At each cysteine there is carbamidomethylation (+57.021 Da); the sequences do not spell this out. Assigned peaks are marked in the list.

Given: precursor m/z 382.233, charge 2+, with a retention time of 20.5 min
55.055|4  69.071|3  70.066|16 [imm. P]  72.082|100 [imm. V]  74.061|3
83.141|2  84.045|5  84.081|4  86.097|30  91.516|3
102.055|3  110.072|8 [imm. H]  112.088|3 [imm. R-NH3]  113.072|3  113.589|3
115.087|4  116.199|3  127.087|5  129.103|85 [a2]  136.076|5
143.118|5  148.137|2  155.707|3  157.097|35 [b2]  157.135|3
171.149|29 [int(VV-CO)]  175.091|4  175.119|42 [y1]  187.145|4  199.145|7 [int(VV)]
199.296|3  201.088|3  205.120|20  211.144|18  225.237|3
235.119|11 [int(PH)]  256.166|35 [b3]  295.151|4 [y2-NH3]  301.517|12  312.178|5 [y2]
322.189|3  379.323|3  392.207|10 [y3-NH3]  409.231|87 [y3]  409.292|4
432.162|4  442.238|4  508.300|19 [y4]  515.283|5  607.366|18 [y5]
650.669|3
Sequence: GVVVPHR, 99%
PTMs: none | Chemical formula: C34H58N12O8 | Intensity explained: 73% | Cleavages seen: 5 of 6 | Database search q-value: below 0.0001 | Species: Streptomyces peucetius | Observed mass: 762.451 Da

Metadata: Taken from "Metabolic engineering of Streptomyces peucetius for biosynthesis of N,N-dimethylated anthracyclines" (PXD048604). Sample species: Streptomyces peucetius subsp. caesius. Digest: trypsin. Spectra from Q Exactive HF, fragmentation method HCD.